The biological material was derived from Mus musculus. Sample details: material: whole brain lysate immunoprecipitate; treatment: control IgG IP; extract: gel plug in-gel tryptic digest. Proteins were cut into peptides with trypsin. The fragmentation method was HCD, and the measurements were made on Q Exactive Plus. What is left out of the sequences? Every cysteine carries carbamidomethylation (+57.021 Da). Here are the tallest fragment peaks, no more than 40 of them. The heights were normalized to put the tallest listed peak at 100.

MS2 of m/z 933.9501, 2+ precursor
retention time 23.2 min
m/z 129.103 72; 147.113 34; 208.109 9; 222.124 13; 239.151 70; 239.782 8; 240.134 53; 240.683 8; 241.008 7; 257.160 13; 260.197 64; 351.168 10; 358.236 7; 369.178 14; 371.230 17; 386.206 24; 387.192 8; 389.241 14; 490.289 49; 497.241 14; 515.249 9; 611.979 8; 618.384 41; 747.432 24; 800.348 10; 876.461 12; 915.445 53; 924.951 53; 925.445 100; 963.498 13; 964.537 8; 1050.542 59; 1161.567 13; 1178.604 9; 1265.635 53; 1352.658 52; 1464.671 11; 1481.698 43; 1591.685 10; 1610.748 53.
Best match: QKEESSQSSEEKTELK (0.99)
Modified residues: none
Calculated mass: 1865.8854 Da
Precursor mass error: +0.1 ppm
Matched intensity: 88%
Backbone bonds with an ion: 14 of 15
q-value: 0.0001
Protein match: Ankyrin-2 (Ank2, Q8C8R3)
Taxon: Mus musculus
Observed mass: 1865.886 Da
Residues the ladder does not order: Q1-K2
Annotated peaks: 147.113 y_1, 260.197 y_2, 389.241 y_3, 490.289 y_4, 618.384 y_5, 747.432 y_6, 876.461 y_7, 963.498 y_8, 1050.542 y_9, 1178.604 y_10, 1265.635 y_11, 1352.658 y_12, 1481.698 y_13, 1610.748 y_14, 257.160 b_2, 386.206 b_3, 515.249 b_4, 129.103 y_1-H2O, 371.230 y_3-H2O, 1161.567 y_10-NH3, 1464.671 y_13-NH3, 239.151 b_2-H2O, 240.134 b_2-NH3, 369.178 b_3-NH3, 497.241 b_4-H2O, 800.348 b_7-NH3, 924.951 precursor-H2O(2+), 925.445 precursor-NH3(2+), 387.192 int. KEE